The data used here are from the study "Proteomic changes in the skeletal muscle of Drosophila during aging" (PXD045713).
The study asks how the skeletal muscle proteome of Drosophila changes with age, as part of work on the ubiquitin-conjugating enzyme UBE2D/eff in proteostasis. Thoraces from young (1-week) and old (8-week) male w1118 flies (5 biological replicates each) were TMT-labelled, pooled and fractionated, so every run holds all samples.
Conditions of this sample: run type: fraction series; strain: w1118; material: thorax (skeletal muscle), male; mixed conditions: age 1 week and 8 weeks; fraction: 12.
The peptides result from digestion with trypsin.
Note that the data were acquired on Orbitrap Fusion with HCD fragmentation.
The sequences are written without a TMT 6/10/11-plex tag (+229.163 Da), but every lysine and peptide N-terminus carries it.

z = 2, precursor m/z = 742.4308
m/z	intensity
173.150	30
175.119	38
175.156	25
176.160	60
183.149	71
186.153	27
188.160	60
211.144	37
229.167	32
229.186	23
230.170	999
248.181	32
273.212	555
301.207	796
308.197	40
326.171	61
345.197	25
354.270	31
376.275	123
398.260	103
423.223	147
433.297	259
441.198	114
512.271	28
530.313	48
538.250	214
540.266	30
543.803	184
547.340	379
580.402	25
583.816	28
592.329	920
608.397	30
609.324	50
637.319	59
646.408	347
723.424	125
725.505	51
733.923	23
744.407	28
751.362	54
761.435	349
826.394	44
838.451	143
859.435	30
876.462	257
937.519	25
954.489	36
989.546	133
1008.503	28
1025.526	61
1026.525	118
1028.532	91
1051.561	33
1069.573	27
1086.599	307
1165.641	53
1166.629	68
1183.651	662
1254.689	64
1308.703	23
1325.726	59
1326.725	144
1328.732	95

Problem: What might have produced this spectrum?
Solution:
- APPLDDVNGK, probability 0.99

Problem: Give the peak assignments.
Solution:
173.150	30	n/a
175.119	38	n/a
175.156	25	n/a
176.160	60	n/a
183.149	71	int(PL-28)
186.153	27	n/a
188.160	60	n/a
211.144	37	int(PL)
229.167	32	n/a
229.186	23	n/a
230.170	999	tag ion
248.181	32	n/a
273.212	555	a(1)
301.207	796	b(1)
308.197	40	int(PPL)
326.171	61	int(PLD)
345.197	25	n/a
354.270	31	n/a
376.275	123	y(1)
398.260	103	b(2)
423.223	147	int(PPLD)
433.297	259	y(2)
441.198	114	int(PLDD)
512.271	28	n/a
530.313	48	y(3)-17
538.250	214	int(PPLDD)
540.266	30	int(PLDDV)
543.803	184	y(8)^2
547.340	379	y(3)
580.402	25	a(4)
583.816	28	y(9)-17^2
592.329	920	y(9)^2
608.397	30	b(4)
609.324	50	n/a
637.319	59	int(PPLDDV)
646.408	347	y(4)
723.424	125	b(5)
725.505	51	n/a
733.923	23	p-17^2
744.407	28	y(5)-17
751.362	54	n/a
761.435	349	y(5)
826.394	44	n/a
838.451	143	b(6)
859.435	30	y(6)-17
876.462	257	y(6)
937.519	25	b(7)
954.489	36	n/a
989.546	133	y(7)
1008.503	28	n/a
1025.526	61	n/a
1026.525	118	n/a
1028.532	91	n/a
1051.561	33	b(8)
1069.573	27	y(8)-17
1086.599	307	y(8)
1165.641	53	y(9)-18
1166.629	68	y(9)-17
1183.651	662	y(9)
1254.689	64	n/a
1308.703	23	n/a
1325.726	59	n/a
1326.725	144	n/a
1328.732	95	n/a

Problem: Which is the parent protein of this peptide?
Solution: Short-chain dehydrogenase/reductase 3 (Ldsdh1, Q8SWZ9), residues 50 to 59.

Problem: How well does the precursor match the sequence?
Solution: The error is +1.5 ppm, given a calculated m/z of 742.4297.

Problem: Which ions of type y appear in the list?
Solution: y1, y2, y3, y4, y5, y6, y7, y8 and y9.